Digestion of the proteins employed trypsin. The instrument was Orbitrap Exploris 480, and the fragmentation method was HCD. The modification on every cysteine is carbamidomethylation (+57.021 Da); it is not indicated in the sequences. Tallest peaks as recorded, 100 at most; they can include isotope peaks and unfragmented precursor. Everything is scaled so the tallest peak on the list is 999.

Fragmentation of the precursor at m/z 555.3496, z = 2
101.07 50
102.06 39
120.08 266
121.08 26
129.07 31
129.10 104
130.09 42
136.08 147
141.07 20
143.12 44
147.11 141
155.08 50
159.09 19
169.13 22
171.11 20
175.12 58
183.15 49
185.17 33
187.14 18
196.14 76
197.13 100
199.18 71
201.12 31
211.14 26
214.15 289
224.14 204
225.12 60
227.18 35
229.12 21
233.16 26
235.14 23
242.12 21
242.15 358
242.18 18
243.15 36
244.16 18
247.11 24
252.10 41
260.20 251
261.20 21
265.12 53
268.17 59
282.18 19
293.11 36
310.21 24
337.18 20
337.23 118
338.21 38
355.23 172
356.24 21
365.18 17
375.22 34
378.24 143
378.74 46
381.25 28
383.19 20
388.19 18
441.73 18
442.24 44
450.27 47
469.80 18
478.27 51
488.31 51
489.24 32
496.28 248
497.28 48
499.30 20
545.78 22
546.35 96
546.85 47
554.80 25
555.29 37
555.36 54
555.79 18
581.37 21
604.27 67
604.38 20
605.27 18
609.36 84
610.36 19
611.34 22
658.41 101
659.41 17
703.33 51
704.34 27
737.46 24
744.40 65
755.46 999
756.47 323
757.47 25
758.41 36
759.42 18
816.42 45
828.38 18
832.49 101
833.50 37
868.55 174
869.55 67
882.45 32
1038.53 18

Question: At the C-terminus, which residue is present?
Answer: Lysine [K].

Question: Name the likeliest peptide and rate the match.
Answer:
1. QLIPGILDIK 0.99

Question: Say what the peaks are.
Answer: a1+ at 101.07; y1-H2O+ at 129.10; y1-NH3+ at 130.09; int(GI-CO) at 143.12; y1+ at 147.11; int(PG) at 155.08; int(GI) at 171.11; int(IP-CO) at 183.15; int(LI-CO) at 199.18; int(LD-CO) at 201.12; int(IP) at 211.14; a2+ at 214.15; b2-H2O+ at 224.14; b2-NH3+ at 225.12; int(LI) at 227.18; int(LD) at 229.12; b2+ at 242.15; b2+ isotope at 243.15; y2+ at 260.20; y2+ isotope at 261.20; int(IPG) at 268.17; b3-H2O+ at 337.23; b3-NH3+ at 338.21; b3+ at 355.23; b3+ isotope at 356.24; y3+ at 375.22; y7++ at 378.24; y7++ isotope at 378.74; int(LIPG) at 381.25; y4+ at 488.31; int(PGILD) at 496.28; int(PGILD) isotope at 497.28; precursor-H2O++ at 546.35; precursor-H2O++ isotope at 546.85; b6-H2O+ at 604.38; int(PGILDI) at 609.36; int(PGILDI) isotope at 610.36; y6+ at 658.41; y6+ isotope at 659.41; y7-H2O+ at 737.46; y7+ at 755.46; y7+ isotope at 756.47; y7+ 2nd isotope at 757.47; b8-H2O+ at 832.49; b8-H2O+ isotope at 833.50; y8+ at 868.55; y8+ isotope at 869.55

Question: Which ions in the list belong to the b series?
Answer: b2 and b3.